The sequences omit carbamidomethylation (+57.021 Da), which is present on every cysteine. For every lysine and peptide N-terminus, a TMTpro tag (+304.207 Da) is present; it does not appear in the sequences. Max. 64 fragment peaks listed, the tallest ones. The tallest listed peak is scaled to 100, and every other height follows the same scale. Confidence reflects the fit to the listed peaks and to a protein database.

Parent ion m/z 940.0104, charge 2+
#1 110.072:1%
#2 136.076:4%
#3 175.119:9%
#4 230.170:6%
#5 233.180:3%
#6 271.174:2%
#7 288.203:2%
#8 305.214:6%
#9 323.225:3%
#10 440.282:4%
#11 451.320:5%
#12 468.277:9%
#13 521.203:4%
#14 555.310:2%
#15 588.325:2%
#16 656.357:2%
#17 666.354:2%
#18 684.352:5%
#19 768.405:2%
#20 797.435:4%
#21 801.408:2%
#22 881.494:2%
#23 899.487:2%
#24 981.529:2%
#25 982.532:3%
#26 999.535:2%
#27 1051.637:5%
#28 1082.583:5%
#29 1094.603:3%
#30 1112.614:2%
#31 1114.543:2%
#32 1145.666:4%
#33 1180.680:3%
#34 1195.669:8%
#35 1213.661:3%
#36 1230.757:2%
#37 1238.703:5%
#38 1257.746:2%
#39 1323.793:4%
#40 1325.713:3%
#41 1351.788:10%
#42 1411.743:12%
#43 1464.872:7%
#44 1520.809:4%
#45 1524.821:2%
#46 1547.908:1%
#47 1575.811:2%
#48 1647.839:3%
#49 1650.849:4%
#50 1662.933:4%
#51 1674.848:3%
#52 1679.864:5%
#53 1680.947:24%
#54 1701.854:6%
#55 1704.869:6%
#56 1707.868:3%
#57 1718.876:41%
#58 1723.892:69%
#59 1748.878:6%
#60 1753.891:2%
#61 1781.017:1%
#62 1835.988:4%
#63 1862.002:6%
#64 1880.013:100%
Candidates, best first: {"YSELTTLTSQYIR": 0.99}
Modifications: only the fixed ones
Formula: C78[13C]7H136N18[15N]2O27
Error: +0.2 ppm
Intensity explained: 19%
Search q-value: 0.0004
Protein: Plectin isoform X1 (LOC103048428, A0A9F3QTW4)
Location: 1323-1335
Peaks accounted for: 175.119 -> y1+ | 288.203 -> y2+ | 666.354 -> y5+ | 981.529 -> y8+ | 1082.583 -> y9+ | 1195.669 -> y10+ | 1411.743 -> y12+ | 468.277 -> b1+ | 555.310 -> b2+ | 684.352 -> b3+ | 797.435 -> b4+ | 999.535 -> b6+ | 1112.614 -> b7+ | 1213.661 -> b8+ | 271.174 -> y2-NH3+ | 1094.603 -> b7-H2O+ | 440.282 -> a1+ | 656.357 -> a3+ | 136.076 -> Y immonium | 305.214 -> whole tag

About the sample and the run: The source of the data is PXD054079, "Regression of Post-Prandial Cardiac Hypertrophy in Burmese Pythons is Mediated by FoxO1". Source species: Python bivittatus. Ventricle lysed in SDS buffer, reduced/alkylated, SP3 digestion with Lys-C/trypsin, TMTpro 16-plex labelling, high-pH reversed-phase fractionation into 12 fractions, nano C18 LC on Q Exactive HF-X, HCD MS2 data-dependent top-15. Cleaved with trypsin. MS used: Q Exactive HF-X. Note that fragments of known charge are reported as if singly charged.